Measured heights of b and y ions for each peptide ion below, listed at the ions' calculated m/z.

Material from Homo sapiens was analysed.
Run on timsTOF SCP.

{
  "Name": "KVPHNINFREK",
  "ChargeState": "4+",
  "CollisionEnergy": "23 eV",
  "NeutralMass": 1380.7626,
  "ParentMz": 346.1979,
  "m_z": [276.155,290.166,462.282,529.281,579.325,627.341,693.368,806.452,920.495,1057.554],
  "intensity": [67,82,46,100,100,44,41,41,37,76],
  "ann": ["y2","y4(2+)","b4","y8(2+)","y4","y10(2+)","y5","y6","y7","y8"]
}

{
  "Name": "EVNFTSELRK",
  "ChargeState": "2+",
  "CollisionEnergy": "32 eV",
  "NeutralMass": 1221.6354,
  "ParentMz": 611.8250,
  "m_z": [303.214,343.161,416.298,545.341,591.277,632.373,678.309,733.420,880.489,994.532],
  "intensity": [62,58,35,41,73,60,54,100,43,37],
  "ann": ["y2","b3","y3","y4","b5","y5","b6","y6","y7","y8"]
}

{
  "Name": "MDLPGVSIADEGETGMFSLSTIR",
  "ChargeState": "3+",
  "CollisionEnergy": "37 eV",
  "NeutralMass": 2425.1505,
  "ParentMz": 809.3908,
  "m_z": [247.075,360.159,389.251,476.283,514.233,589.367,613.301,676.399,700.333,823.467,884.455,954.508,1011.529,1034.007,1090.549,1112.577],
  "intensity": [100,40,56,63,83,57,51,63,69,50,18,36,39,81,87,62],
  "ann": ["b2","b3","y3","y4","b5","y5","b6","y6","b7","y7","b9","y8","y9","y20(2+)","y21(2+)","y10"]
}

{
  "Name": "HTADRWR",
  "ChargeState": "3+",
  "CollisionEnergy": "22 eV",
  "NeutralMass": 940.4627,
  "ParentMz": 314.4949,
  "m_z": [259.153,310.151,316.667,352.185,361.198,402.709,425.178,632.326],
  "intensity": [68,29,64,100,24,94,50,83],
  "ann": ["y3(2+)","b3","y4(2+)","y5(2+)","y2","y6(2+)","b4","y4"]
}

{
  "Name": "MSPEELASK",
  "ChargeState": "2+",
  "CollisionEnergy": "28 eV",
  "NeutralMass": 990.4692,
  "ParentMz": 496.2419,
  "m_z": [305.182,418.266,547.309,574.218,676.351,773.404,860.436],
  "intensity": [100,81,55,79,89,59,58],
  "ann": ["y3","y4","y5","b5","y6","y7","y8"]
}

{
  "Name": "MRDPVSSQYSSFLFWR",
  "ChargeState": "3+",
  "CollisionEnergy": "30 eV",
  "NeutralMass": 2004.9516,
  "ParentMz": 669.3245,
  "m_z": [361.198,387.184,403.176,451.213,500.229,508.267,532.745,553.277,576.261,599.297,619.777,621.351,686.329,768.419,773.361,855.451,901.420,942.483,1105.547,1151.515],
  "intensity": [70,68,60,98,45,52,70,92,100,63,88,92,47,96,41,40,37,65,52,44],
  "ann": ["y2","b7(2+)","b3","b8(2+)","b4","y3","b9(2+)","y8(2+)","b10(2+)","b5","b11(2+)","y4","b6","y5","b7","y6","b8","y7","y8","b10"]
}

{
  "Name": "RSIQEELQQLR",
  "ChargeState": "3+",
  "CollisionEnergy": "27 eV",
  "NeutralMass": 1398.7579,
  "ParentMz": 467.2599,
  "m_z": [244.140,288.203,329.206,357.224,416.262,485.283,544.320,614.326,657.404,743.368,786.447,856.452,915.489,984.511],
  "intensity": [36,26,41,65,30,36,57,100,32,41,27,3,17,37],
  "ann": ["b2","y2","y5(2+)","b3","y3","b4","y4","b5","y5","b6","y6","b7","y7","b8"]
}

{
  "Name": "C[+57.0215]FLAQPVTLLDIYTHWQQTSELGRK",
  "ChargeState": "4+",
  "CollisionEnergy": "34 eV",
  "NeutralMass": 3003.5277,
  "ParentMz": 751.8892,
  "m_z": [308.106,421.190,473.319,492.228,620.286,717.339,790.442,917.455,931.463,988.005,1095.071],
  "intensity": [38,45,27,52,71,86,79,21,71,46,100],
  "ann": ["b2","b3","y4","b4","b5","b6","y7","b8","y15(2+)","y16(2+)","y18(2+)"]
}